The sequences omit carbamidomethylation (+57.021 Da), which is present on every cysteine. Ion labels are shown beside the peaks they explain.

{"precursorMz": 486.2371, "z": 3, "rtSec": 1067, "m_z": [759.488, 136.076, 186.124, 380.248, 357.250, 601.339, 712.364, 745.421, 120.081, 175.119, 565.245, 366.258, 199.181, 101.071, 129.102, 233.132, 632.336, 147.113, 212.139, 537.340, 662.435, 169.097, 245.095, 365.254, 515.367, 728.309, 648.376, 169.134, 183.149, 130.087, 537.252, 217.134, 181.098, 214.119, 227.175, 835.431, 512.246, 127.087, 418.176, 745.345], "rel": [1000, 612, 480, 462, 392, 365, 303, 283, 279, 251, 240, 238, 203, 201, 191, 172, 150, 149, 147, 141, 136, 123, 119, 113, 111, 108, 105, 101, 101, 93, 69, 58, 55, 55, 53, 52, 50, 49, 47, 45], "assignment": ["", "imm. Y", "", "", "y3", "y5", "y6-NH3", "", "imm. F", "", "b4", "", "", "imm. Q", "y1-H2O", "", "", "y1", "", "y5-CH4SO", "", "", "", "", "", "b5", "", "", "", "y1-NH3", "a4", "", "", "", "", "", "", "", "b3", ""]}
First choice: KECFYQPM[+15.9949]PLK (confidence 99%)
Elemental formula: C66H101N15O18S2
Bonds covered: 6 of 10
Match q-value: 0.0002
Taxon: Mus musculus
Order taken from the database: K1-C3, P7-M8, P9-L10

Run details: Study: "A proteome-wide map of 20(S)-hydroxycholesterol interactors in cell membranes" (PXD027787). The biological material was derived from Mus musculus. Recorded for this sample: strain: NIH3T3; material: cell lysate; extract: biotinylated 20(S)-hydroxycholesterol probe pulldown. Proteins were cut into peptides with trypsin. The fragmentation method was HCD.